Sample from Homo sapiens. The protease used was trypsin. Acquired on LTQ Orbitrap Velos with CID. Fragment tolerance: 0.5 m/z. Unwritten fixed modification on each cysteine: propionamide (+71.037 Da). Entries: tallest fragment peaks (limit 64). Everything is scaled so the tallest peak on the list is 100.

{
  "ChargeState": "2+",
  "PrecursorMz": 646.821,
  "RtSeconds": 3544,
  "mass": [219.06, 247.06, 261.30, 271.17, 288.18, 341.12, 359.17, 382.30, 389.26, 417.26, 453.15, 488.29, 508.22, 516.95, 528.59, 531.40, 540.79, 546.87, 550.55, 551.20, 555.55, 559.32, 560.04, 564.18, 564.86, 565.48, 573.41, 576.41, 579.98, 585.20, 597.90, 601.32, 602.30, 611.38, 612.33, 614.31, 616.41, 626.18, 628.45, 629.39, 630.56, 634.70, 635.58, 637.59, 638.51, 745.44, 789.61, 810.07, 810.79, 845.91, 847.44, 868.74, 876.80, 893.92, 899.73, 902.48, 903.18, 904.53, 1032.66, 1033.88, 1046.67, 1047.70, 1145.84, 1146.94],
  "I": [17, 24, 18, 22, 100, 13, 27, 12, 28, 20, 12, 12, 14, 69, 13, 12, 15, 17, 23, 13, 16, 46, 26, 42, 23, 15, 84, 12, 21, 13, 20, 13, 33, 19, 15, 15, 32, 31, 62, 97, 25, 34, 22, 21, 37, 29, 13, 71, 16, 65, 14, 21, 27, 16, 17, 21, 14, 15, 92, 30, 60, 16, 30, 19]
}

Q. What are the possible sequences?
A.
* FVGIKDEDQLE (0.95)

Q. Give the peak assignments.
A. 261.30 y(2) +LE, 389.26 y(3) +Q, 1046.67 y(9), 247.06 b(2) +FV, 417.26 b(4) +GI, 789.61 b(7) +KDE, 904.53 b(8) +D, 1032.66 b(9) +Q, 516.95 b(9)(2+), 573.41 y(10)(2+) or b(10)(2+), 1145.84 y(10) or b(10), 1047.70 y(9)+i

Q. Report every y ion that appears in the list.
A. y2, y3 and y9.